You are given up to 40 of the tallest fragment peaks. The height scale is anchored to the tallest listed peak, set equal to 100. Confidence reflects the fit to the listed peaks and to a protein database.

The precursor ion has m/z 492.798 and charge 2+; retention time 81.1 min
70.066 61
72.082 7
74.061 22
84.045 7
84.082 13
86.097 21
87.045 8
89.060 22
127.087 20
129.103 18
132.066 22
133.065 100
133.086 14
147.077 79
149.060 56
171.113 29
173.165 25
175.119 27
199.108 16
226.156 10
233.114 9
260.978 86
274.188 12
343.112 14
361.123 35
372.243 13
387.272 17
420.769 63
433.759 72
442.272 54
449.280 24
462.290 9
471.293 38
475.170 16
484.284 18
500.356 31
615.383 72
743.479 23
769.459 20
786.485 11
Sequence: TPK(+43.01)DLIVR [0.75]; (+43.01)-TPKDLIVR [0.15]
The doubt is over which residue is modified.
From protein: Nitrite oxidoreductase, alpha subunit (nxrA, A0A0S4KRS1); Observed mass: 983.581 Da
Assignments for the leading candidate: [(70.066, "imm P"), (72.082, "imm V"), (74.061, "a1"), (86.097, "imm L/I"), (171.113, "a2"), (175.119, "y1"), (199.108, "b2"), (274.188, "y2"), (387.272, "y3"), (433.759, "y7-NH3++"), (442.272, "y7++"), (484.284, "precursor-NH3++"), (500.356, "y4"), (615.383, "y5"), (769.459, "y6-NH3"), (786.485, "y6")]

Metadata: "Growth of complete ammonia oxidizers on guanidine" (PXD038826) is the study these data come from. The material is from Candidatus Nitrospira inopinata. Digest: trypsin. Spectra were acquired by HCD fragmentation; the instrument was Q Exactive HF.